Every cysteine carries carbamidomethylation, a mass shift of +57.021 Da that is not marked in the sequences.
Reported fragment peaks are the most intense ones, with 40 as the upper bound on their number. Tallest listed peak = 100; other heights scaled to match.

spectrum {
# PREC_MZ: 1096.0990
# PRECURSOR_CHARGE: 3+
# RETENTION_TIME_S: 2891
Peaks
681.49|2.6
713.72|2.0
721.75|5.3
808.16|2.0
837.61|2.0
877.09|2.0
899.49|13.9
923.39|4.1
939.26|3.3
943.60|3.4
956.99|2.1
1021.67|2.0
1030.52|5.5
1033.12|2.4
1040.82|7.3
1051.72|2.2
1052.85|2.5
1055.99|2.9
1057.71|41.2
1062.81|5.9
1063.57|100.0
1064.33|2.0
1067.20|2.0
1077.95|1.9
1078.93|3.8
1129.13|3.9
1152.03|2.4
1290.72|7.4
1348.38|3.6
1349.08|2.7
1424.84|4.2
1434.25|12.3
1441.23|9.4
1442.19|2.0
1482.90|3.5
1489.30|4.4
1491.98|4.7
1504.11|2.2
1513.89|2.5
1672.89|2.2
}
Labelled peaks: 1441.23: y13+, 956.99: y17++, 1030.52: y18++, 1290.72: y22++, 1434.25: y25++, 1489.30: b12+, 1129.13: b10-H3PO4+, 899.49: y16++ or b23+++, 1063.57: prec-H3PO4+++, 1442.19: y13+ isotope
Proposed sequence: S(+79.97)HDGDDCSCLFDLKDPSSCSFGQSESLR
Certainty: 0.75
Other contenders: SHDGDDCS(+79.97)CLFDLKDPSSCSFGQSESLR (0.15)
Too few site-determining ions to place the modification firmly.
Observed mass: 3285.275 Da

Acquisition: The origin of the sample is Mus musculus. Enzyme: trypsin. The instrument was LTQ Orbitrap, and the fragmentation method was CID. Expect fragment mass errors of up to 0.5 m/z.